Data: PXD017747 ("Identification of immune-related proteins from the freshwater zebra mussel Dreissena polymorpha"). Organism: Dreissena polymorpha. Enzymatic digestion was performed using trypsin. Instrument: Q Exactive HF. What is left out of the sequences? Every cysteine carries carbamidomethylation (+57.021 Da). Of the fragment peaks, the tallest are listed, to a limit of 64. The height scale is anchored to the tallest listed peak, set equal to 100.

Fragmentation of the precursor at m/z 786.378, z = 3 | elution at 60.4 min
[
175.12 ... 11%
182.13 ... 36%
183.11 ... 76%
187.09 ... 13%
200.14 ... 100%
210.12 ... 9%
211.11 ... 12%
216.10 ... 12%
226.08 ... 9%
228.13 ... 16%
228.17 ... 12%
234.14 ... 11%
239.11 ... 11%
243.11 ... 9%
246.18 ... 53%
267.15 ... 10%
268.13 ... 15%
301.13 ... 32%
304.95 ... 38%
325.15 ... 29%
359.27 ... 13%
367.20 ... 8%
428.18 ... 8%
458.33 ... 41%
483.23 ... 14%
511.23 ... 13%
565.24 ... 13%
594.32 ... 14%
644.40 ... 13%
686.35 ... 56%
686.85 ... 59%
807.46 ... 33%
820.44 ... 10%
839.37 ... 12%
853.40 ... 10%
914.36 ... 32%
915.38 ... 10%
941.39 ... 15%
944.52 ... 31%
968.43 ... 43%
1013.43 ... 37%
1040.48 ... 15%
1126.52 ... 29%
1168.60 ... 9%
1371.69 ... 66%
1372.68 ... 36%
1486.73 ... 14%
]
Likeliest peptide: QVGGWTNQDPSDQHYADVLVK - 90%
Chemical formula: C103H153N29O35; Calculated mass: 2356.1084 Da; Matched intensity: 62%; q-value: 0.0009; Taxon: Dreissena polymorpha; Measured neutral mass: 2356.112 Da
Fragment annotation: 200.14 [a_2], 210.12 [b_2-H2O], 211.11 [b_2-NH3], 216.10 [internal TN], 228.13 [b_2], 228.17 [y_2-H2O], 243.11 [internal NQ], 246.18 [y_2], 267.15 [b_3-H2O], 268.13 [b_3-NH3], 301.13 [internal HY], 325.15 [b_4-NH3], 359.27 [y_3], 428.18 [internal QDPS], 458.33 [y_4], 511.23 [b_5-NH3], 644.40 [y_6], 686.35 [y_12²⁺], 686.85 [y_12²⁺ isotope], 807.46 [y_7], 853.40 [b_8-H2O], 941.39 [b_17-H2O²⁺], 944.52 [y_8], 968.43 [b_9-H2O], 1371.69 [y_12], 1486.73 [y_13]